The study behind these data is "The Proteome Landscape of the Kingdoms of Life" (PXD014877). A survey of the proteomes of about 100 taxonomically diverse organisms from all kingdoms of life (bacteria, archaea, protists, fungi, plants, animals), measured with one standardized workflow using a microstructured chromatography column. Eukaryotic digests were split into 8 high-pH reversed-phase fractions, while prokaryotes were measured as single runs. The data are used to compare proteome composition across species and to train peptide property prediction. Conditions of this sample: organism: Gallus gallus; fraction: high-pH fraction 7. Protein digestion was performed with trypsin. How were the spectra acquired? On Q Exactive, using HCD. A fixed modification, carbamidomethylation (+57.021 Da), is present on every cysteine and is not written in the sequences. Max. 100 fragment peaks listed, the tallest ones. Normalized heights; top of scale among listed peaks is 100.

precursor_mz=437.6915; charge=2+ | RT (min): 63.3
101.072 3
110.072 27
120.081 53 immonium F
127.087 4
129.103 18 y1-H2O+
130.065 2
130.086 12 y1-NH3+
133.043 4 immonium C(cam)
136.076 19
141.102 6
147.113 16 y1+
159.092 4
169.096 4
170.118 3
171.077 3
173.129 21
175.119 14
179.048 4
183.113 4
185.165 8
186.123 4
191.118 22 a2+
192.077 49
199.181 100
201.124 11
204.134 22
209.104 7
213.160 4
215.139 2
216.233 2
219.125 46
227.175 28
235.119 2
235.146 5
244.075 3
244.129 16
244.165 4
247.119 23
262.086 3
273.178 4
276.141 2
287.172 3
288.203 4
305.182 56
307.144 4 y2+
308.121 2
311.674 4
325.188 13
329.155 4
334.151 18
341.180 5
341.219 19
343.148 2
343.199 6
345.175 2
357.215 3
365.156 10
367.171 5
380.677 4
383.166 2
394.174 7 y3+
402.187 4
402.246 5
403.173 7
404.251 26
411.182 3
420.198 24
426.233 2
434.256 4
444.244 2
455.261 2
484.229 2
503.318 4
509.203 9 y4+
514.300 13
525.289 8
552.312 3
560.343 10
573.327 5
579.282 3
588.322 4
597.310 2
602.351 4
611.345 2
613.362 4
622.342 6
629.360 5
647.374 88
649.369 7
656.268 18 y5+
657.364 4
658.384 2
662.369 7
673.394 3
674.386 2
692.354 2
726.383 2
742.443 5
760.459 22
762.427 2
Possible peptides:
* AFFDSCK (likely, 80%)
Observed mass: 873.368 Da